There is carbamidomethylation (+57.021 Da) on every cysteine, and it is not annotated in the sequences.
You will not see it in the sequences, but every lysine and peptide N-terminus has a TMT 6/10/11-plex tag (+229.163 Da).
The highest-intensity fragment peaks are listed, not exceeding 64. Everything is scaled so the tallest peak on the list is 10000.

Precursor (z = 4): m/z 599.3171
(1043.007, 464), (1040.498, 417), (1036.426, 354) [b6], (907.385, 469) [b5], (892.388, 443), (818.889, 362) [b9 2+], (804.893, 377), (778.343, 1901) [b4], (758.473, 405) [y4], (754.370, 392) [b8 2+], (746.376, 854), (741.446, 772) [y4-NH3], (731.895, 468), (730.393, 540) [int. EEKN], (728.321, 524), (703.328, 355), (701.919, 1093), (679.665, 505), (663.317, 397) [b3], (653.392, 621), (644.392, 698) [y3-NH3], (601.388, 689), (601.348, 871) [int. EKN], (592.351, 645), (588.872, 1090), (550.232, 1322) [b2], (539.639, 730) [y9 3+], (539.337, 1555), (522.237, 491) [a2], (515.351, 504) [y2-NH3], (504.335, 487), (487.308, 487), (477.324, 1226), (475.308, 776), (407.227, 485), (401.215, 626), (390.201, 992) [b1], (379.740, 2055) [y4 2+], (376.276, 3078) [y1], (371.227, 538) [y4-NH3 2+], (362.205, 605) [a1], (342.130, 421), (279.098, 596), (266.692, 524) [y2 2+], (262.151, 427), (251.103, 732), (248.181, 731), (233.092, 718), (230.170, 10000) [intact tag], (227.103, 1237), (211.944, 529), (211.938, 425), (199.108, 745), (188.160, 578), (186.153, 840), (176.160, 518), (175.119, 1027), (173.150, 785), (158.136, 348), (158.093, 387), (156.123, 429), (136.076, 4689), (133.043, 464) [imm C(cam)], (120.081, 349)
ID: CCLDEEKNEPERK (99%)
Modifications: only the fixed ones | Calculated monoisotopic mass: 2393.2288 Da | Error: +4.4 ppm | Bond coverage: 10 of 12 | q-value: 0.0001 | Protein: Aldehyde oxidase 3 (Aox3, G3X982) | Order taken from the database: K7-N8, P10-E11

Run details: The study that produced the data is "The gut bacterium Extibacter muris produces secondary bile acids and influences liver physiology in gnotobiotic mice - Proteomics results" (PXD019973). Sample species: Mus musculus. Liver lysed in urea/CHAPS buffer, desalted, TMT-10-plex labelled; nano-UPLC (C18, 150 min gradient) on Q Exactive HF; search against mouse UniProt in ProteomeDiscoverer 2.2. Experimental condition: material: liver. Peptides were generated by digestion with trypsin. The measurements were made on Q Exactive HF.